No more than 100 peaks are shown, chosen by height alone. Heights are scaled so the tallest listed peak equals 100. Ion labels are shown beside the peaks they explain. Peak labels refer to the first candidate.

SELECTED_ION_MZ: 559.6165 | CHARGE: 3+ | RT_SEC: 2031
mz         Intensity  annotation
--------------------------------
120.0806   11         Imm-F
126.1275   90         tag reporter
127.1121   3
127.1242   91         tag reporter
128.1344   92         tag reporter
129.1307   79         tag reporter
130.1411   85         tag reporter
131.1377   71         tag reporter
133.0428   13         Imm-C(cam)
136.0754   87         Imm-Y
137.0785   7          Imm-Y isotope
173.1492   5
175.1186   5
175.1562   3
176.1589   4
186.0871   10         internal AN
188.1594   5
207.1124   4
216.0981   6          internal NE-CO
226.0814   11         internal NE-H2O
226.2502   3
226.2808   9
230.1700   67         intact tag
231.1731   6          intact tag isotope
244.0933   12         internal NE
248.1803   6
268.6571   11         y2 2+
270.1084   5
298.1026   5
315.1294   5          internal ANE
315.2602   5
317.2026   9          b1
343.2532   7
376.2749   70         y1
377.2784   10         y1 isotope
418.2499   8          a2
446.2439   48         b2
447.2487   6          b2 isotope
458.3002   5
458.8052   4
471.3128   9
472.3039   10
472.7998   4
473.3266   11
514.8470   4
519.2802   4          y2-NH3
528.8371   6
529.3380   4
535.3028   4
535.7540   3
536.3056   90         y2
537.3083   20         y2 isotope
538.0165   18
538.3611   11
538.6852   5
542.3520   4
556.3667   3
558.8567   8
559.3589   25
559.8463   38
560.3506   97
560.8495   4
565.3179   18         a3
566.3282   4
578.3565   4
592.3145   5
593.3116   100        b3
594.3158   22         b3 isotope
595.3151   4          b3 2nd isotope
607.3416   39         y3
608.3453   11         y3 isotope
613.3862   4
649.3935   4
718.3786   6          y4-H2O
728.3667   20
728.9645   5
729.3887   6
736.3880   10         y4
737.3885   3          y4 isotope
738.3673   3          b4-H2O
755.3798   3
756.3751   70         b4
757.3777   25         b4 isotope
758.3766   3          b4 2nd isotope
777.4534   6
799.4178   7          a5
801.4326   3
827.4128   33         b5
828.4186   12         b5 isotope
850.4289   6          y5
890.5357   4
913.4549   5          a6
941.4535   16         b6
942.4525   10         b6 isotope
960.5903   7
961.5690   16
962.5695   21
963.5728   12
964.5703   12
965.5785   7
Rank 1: [+229.1629]-SEFYANEAC[+57.0215]K[+229.1629] [near certain]
Modifications: a TMT 6/10/11-plex tag on the N-terminus, carbamidomethylation on C9 and a TMT 6/10/11-plex tag on K10 | Molecular formula: C68[13C]8H115N15[15N]2O23S | Calculated mass: 1675.8282 Da | Explained intensity: 74% | Cleavages seen: 9 of 9 | Neutral mass: 1675.828 Da | Order not shown by the fragments: none

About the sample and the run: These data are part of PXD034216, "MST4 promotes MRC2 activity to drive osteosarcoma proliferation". The sample analysed here came from Homo sapiens. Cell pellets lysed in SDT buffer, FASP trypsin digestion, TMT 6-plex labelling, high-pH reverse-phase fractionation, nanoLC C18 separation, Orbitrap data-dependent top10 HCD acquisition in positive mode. Proteolysis: trypsin. These are HCD spectra acquired on Orbitrap Fusion.